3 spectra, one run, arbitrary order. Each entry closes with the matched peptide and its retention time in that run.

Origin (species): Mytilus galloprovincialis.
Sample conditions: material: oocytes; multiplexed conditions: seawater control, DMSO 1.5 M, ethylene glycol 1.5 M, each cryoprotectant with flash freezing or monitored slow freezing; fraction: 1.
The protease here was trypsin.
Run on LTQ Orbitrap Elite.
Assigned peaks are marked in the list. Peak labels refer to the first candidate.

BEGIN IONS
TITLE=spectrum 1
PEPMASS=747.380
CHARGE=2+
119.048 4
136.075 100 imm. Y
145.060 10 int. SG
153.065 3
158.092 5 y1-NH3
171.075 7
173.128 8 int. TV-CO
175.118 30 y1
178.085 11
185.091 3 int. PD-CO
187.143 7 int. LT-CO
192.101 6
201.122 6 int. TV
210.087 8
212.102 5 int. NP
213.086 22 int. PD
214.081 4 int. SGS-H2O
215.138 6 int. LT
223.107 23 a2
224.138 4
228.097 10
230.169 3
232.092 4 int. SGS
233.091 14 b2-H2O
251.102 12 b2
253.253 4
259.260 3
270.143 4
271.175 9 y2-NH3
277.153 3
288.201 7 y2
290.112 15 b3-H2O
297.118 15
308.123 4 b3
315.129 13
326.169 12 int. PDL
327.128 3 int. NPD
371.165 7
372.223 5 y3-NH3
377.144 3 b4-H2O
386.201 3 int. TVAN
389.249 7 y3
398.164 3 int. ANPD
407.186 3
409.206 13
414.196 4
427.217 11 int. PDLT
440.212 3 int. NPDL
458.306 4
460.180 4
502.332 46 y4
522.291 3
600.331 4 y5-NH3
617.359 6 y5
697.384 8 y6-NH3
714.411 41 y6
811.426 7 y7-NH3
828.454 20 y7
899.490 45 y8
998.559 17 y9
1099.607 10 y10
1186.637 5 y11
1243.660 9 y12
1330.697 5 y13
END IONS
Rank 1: YSGSTVANPDLTIR
Match confidence: 99%
Other possibilities: none close
RT: 88.7 min

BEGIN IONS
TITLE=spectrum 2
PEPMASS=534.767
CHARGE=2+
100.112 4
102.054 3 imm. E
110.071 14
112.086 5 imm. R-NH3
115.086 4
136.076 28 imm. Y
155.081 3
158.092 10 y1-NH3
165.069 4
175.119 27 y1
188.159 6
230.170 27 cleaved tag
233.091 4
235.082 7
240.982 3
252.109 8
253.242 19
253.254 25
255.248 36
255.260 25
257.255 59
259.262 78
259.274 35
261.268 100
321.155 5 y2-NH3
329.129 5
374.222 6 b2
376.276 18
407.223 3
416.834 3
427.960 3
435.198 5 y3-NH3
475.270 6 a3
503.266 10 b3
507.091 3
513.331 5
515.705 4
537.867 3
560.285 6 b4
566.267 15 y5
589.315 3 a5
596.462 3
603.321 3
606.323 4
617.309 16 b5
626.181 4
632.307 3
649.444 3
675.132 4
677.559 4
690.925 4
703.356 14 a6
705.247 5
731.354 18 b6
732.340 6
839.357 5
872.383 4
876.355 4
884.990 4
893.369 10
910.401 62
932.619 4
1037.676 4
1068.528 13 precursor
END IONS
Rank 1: [+229.1629]-GSEGGNYR
Match confidence: 99%
Other possibilities: none close
RT: 38.0 min

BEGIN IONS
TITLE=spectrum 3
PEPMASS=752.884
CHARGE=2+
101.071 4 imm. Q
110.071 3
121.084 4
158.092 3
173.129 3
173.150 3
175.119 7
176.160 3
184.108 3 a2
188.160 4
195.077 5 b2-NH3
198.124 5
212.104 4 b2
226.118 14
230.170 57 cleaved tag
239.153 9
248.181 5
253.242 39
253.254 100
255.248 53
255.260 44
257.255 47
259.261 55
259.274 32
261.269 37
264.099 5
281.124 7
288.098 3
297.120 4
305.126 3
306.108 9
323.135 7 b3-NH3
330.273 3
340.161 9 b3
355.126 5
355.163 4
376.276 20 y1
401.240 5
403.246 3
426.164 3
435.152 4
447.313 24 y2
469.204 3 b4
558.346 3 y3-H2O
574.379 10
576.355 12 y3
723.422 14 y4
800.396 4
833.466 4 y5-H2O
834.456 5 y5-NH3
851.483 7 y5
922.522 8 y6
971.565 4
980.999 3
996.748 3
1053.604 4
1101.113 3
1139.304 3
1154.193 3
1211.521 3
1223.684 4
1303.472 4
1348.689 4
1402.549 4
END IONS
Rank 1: NPQENAQFEAK[+229.1629]
Match confidence: 99%
Other possibilities: none close
RT: 67.7 min